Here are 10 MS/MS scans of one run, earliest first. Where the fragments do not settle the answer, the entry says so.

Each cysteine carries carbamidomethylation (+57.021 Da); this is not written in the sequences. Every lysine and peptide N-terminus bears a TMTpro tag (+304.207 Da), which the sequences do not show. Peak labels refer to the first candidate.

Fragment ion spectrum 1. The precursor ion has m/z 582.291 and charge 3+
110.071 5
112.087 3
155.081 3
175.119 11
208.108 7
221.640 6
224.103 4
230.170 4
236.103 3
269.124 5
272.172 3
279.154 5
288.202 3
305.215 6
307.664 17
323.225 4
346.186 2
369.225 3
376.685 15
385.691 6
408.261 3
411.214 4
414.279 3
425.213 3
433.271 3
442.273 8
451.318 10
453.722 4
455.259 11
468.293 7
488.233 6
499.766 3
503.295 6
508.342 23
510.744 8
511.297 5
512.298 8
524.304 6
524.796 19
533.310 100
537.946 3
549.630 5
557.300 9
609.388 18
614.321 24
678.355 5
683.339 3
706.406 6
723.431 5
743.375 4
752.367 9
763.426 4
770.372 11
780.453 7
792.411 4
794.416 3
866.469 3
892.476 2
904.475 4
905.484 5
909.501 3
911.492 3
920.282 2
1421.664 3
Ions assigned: 614.321 (b3) | 508.342 (y2) | 609.388 (y3) | 307.664 (b3^2) | 770.372 (b5-H3PO4) | 451.318 (y1) | 557.300 (b2) | 442.273 (b1) | 780.453 (y5) | 221.640 (b1^2) | 305.215 (whole tag) | 385.691 (b5-H3PO4^2) | 706.406 (y4-NH3) | 279.154 (b2^2) | 723.431 (y4) | 269.124 (internal-PGN) | 110.071 (immonium H) | 549.630 (precursor-H3PO4^3) | 763.426 (y5-NH3) | 414.279 (a1) | 683.339 (b4-H2O)
Match: HDGSS[+79.9663]PGNTGK (confidence 80%) / HDGS[+79.9663]SPGNTGK (confidence 20%)
The peaks do not settle the modification site.

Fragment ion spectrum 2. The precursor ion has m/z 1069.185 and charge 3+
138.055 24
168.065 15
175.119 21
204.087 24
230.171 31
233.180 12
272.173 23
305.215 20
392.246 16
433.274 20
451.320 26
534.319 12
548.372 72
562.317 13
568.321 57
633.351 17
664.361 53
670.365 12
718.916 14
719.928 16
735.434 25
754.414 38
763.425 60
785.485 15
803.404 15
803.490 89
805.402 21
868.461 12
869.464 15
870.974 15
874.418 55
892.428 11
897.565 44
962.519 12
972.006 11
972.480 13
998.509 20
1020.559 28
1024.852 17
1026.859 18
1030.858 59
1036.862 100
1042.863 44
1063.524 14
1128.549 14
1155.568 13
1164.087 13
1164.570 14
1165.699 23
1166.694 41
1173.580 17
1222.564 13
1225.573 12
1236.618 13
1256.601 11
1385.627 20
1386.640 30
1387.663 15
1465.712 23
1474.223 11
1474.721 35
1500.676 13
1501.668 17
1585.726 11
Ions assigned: 763.425 (b5) | 568.321 (y5) | 664.361 (b4) | 735.434 (a5) | 272.173 (y2) | 175.119 (y1) | 305.215 (whole tag) | 392.246 (b1) | 1128.549 (b16^2) | 718.916 (b9^2) | 1155.568 (b17-NH3^2) | 1164.087 (b17^2)
Match: SASNVPSGKSTDEEEEAQT[+79.9663]PQAPR via the M+2 peak (confidence 60%) / SASNVPSGKS[+79.9663]TDEEEEAQTPQAPR via the M+2 peak (confidence 10%) / SASNVPSGKST[+79.9663]DEEEEAQTPQAPR via the M+2 peak (confidence 10%) / SASNVPS[+79.9663]GKSTDEEEEAQTPQAPR via the M+2 peak (confidence 5%)
The peaks do not settle the modification site.

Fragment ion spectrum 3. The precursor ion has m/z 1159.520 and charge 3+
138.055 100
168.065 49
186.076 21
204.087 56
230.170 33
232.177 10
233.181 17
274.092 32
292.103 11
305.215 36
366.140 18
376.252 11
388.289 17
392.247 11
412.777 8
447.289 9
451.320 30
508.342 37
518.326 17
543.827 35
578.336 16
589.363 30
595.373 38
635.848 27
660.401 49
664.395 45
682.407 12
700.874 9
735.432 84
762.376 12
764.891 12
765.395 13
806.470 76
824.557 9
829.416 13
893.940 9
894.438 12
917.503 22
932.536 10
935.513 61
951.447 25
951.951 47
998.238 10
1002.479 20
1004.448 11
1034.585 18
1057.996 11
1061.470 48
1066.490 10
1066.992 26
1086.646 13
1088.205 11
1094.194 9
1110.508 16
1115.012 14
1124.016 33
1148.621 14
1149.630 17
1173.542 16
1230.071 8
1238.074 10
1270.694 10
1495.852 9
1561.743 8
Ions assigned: 735.432 (y5-H3PO4) | 806.470 (y6-H3PO4) | 935.513 (y7-H3PO4) | 951.951 (b11-H3PO4^2 M+1) | 664.395 (y4-H3PO4) | 595.373 (y3) | 508.342 (y2) | 305.215 (whole tag) | 543.827 (b4^2) | 451.320 (y1) | 635.848 (b6-H3PO4^2) | 1066.992 (b13-H3PO4^2 M+1) | 951.447 (b11-H3PO4^2) | 1034.585 (y8-H3PO4) | 1149.630 (y9-H3PO4 M+1) | 1148.621 (y9-H3PO4) | 829.416 (b9-H3PO4^2) | 1086.646 (b4) | 765.395 (b8-H3PO4^2 M+1) | 764.891 (b8-H3PO4^2) | 894.438 (b10-H3PO4^2 M+1) | 762.376 (y4) | 392.247 (b1) | 1270.694 (b6-H3PO4) | 1066.490 (b13-H3PO4^2) | 893.940 (b10-H3PO4^2) | 824.557 (b2) | 412.777 (b2^2)
Match: SKFDS[+79.9663]DEEEEDTENVEAAS[+79.9663]SGK via the M+1 peak (confidence 95%)
PTMs: phosphorylation on S5 and phosphorylation on S19; Monoisotopic mass: 3474.5422 Da; Explained intensity: 49%

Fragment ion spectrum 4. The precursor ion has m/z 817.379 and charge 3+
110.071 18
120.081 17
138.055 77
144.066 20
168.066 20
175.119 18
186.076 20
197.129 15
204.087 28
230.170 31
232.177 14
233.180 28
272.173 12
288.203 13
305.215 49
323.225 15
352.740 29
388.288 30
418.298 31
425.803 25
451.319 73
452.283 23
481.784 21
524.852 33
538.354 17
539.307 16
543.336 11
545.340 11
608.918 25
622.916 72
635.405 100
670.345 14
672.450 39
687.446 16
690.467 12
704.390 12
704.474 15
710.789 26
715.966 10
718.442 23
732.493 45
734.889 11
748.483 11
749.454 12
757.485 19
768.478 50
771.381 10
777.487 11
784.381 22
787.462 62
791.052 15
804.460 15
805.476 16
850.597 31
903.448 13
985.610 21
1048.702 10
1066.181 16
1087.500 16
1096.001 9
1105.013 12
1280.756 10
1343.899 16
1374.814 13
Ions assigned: 451.319 (y1) | 305.215 (whole tag) | 352.740 (y3^2) | 452.283 (b1) | 784.381 (precursor-H3PO4^3) | 481.784 (y5^2) | 120.081 (immonium F) | 687.446 (y3-NH3) | 704.474 (y3) | 670.345 (y8^2) | 771.381 (y10^2)
Match: FSS[+79.9663]SDSDFDDEEPRK via the M+1 peak (confidence 35%) / FSSS[+79.9663]DSDFDDEEPRK via the M+1 peak (confidence 20%) / FS[+79.9663]SSDSDFDDEEPRK via the M+1 peak (confidence 15%)
The peaks do not settle the modification site.

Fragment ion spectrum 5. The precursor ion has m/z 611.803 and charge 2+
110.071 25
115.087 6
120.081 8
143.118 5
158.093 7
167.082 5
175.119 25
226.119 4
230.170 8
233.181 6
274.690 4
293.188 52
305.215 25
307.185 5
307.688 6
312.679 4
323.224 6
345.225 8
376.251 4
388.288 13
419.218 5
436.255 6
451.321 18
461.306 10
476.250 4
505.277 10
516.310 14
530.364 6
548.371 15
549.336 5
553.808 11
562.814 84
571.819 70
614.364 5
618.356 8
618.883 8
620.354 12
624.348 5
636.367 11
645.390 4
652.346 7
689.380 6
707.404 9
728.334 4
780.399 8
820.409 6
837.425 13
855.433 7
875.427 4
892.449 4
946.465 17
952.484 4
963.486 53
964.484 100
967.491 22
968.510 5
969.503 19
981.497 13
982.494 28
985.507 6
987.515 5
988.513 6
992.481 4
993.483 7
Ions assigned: 562.814 (precursor-H3PO4^2) | 175.119 (y1) | 305.215 (whole tag) | 837.425 (b5-H3PO4) | 620.354 (y5) | 505.277 (b2-H3PO4) | 345.225 (y3) | 780.399 (b4-H3PO4) | 120.081 (immonium F) | 158.093 (y1-NH3) | 652.346 (b3-H3PO4) | 689.380 (y6-H3PO4) | 436.255 (b1)
Match: MS[+79.9663]FQGIR (confidence 90%)
PTMs: phosphorylation on S2; Monoisotopic mass: 1221.5902 Da; Explained intensity: 25%; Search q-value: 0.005

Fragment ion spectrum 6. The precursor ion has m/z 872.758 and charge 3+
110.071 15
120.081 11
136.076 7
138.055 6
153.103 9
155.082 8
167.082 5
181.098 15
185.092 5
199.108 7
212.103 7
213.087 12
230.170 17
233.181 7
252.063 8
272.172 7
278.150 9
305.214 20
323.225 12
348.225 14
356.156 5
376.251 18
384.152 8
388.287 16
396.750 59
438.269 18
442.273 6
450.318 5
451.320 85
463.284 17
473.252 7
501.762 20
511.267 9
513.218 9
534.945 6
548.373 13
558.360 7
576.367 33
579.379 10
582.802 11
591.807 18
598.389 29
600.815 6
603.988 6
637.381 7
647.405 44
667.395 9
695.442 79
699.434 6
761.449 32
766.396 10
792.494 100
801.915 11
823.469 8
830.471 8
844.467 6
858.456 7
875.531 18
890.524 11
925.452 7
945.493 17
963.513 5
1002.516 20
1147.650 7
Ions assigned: 792.494 (y4) | 451.320 (y1) | 695.442 (y3) | 396.750 (y4^2) | 647.405 (b4) | 576.367 (b3) | 761.449 (b5) | 598.389 (y2) | 1002.516 (b8-H3PO4) | 305.214 (whole tag) | 438.269 (y5-H3PO4^2) | 875.531 (y5-H3PO4) | 376.251 (b1) | 463.284 (b2) | 945.493 (b7-H3PO4) | 181.098 (internal-PT-H2O) | 348.225 (y3^2) | 548.373 (a3) | 120.081 (immonium F) | 155.082 (internal-GP) | 830.471 (b6-H3PO4) | 1147.650 (y8-H3PO4) | 199.108 (internal-PT) | 558.360 (b3-H2O)
Match: ASIANS[+79.9663]DGPTAGSQT[+79.9663]PPFK via the M+2 peak (confidence 95%)
PTMs: phosphorylation on S6 and phosphorylation on T15; Monoisotopic mass: 2613.2374 Da; Explained intensity: 66%

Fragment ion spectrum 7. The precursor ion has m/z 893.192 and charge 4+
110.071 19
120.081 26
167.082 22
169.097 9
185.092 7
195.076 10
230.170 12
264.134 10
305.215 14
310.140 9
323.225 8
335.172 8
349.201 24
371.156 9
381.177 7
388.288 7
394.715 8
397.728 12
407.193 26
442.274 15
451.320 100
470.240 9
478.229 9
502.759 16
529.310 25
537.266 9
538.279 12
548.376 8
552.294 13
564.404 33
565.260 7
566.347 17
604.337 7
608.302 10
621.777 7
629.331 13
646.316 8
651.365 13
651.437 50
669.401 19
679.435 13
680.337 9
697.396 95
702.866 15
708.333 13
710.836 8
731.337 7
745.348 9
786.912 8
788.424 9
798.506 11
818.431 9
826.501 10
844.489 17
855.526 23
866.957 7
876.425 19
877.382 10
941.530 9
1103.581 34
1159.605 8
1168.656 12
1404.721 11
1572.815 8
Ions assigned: 451.320 (y1) | 697.396 (b4) | 651.437 (y3) | 1103.581 (b8) | 564.404 (y2) | 120.081 (immonium F) | 407.193 (internal-PPPD) | 529.310 (b2) | 349.201 (b4^2) | 855.526 (y5) | 167.082 (internal-SP-H2O) | 669.401 (a4) | 110.071 (immonium H) | 442.274 (b1) | 702.866 (b11^2) | 305.215 (whole tag) | 552.294 (b8^2) | 629.331 (b10^2) | 397.728 (b5^2) | 1168.656 (y8) | 798.506 (y4) | 1404.721 (b11) | 818.431 (y13^2) | 478.229 (internal-PPPAD) | 310.140 (internal-PPD) | 371.156 (internal-PADS) | 169.097 (internal-PA) | 470.240 (internal-PGFPA) | 1572.815 (b13) | 786.912 (b13^2) | 185.092 (internal-SP) | 381.177 (internal-PPAD) | 565.260 (internal-PPPADS) | 866.957 (y14^2)
Match: HSPAPPPDPGFPAPS[+79.9663]PPPADSPSEGFSLK via the M+1 peak (confidence 90%)
PTMs: phosphorylation on S15; Monoisotopic mass: 3567.7572 Da; Explained intensity: 70%; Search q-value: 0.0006

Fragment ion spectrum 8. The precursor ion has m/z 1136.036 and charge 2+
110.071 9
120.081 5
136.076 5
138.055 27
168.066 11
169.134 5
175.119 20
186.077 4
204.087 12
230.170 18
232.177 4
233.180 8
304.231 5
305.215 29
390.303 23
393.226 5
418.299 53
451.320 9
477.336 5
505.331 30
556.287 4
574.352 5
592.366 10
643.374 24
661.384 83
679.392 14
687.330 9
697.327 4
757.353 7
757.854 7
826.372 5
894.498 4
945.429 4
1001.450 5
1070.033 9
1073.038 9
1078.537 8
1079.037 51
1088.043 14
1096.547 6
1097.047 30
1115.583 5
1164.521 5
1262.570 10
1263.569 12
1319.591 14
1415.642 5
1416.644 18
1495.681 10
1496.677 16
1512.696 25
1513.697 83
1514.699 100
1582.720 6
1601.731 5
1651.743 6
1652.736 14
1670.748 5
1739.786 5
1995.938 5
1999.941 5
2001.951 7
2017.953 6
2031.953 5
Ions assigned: 661.384 (b4-H3PO4) | 418.299 (b1) | 505.331 (b2) | 305.215 (whole tag) | 1512.696 (y13) | 390.303 (a1) | 175.119 (y1) | 1496.677 (y13-NH3 M+1) | 592.366 (b3) | 1495.681 (y13-NH3) | 687.330 (y5) | 393.226 (y3) | 1001.450 (y8) | 136.076 (immonium Y) | 1415.642 (y12) | 477.336 (a2) | 574.352 (b3-H2O) | 120.081 (immonium F) | 1164.521 (y9) | 556.287 (y4)
Match: LSSS[+79.9663]PPGPYGQEMYAFR (confidence 90%)
PTMs: phosphorylation on S4; Monoisotopic mass: 2270.0404 Da; Explained intensity: 36%; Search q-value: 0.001

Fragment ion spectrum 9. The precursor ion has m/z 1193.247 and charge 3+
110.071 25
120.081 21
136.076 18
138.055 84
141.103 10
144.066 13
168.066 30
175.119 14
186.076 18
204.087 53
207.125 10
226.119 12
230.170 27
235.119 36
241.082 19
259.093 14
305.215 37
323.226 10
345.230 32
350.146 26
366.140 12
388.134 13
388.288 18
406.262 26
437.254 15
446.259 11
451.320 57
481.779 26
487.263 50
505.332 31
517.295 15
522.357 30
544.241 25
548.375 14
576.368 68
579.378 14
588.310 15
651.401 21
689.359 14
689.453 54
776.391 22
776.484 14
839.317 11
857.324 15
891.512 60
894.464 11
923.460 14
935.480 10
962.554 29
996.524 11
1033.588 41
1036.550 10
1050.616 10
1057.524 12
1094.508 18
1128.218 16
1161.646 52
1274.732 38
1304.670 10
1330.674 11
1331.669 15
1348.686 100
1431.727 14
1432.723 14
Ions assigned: 1348.686 (y14) | 576.368 (b3) | 891.512 (b6) | 689.453 (b4) | 1161.646 (b9) | 487.263 (y5) | 1033.588 (b8) | 1274.732 (b10) | 305.215 (whole tag) | 235.119 (internal-PH) | 505.332 (b2) | 962.554 (b7) | 406.262 (b1) | 350.146 (internal-PHD) | 110.071 (immonium H) | 776.391 (y8) | 120.081 (immonium F) | 136.076 (immonium Y) | 588.310 (y6) | 1331.669 (y14-NH3) | 923.460 (y9) | 175.119 (y1) | 776.484 (b5) | 689.359 (y7) | 1432.723 (y15-H3PO4 M+1) | 548.375 (a3) | 1431.727 (y15-H3PO4) | 1330.674 (y14-H2O) | 207.125 (internal-PH-CO) | 1036.550 (y10)
Match: TVAISDAAQLPHDYCTT[+79.9663]PGGTLFSTTPGGTR via the M+1 peak (confidence 80%)

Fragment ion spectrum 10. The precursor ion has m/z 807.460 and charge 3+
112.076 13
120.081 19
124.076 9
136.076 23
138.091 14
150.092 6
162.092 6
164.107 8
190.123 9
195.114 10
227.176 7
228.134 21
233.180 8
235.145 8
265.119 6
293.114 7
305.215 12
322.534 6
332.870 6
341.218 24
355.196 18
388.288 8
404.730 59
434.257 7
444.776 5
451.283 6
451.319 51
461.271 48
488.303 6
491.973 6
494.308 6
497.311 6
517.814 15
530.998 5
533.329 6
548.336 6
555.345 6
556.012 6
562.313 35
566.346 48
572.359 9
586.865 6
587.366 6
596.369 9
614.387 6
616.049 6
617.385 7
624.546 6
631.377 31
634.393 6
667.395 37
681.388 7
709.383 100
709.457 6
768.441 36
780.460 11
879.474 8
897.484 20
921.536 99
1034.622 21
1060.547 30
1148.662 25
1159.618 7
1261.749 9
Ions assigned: 709.383 (b3) | 921.536 (b5) | 451.319 (y1) | 566.346 (y2) | 667.395 (y3) | 768.441 (y4) | 562.313 (b2) | 1060.547 (y6) | 1148.662 (b7) | 341.218 (internal-LLN) | 136.076 (immonium Y) | 228.134 (internal-LN) | 1034.622 (b6) | 897.484 (y5) | 120.081 (immonium F) | 305.215 (whole tag) | 1261.749 (b8) | 879.474 (y5-H2O) | 681.388 (a3) | 434.257 (b1) | 1159.618 (y7) | 227.176 (internal-LL) | 293.114 (internal-YE) | 265.119 (internal-YE-CO) | 548.336 (y2-H2O)
Match: EQFVLLNLVYETTDK (confidence 99%)
PTMs: only the fixed ones; Monoisotopic mass: 2419.3496 Da; Explained intensity: 62%; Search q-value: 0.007

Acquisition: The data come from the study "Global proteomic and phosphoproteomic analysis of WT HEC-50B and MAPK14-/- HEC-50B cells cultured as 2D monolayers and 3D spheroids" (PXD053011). Organism(s): Homo sapiens. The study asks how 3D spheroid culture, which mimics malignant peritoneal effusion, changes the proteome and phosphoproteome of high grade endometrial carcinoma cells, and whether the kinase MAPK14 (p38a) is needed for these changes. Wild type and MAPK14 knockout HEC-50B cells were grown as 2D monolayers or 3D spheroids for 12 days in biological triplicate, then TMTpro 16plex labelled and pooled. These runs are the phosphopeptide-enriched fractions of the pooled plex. Recorded for this sample: strain: HEC-50B; material: cells; time: 12 days culture; extract: phosphopeptides (Fe-NTA enrichment); mixed conditions: wild type and MAPK14 knockout, 2D monolayer and 3D spheroid; fraction: 2. Protease used: trypsin. Instrument: Orbitrap Exploris 480 (fragmentation by HCD).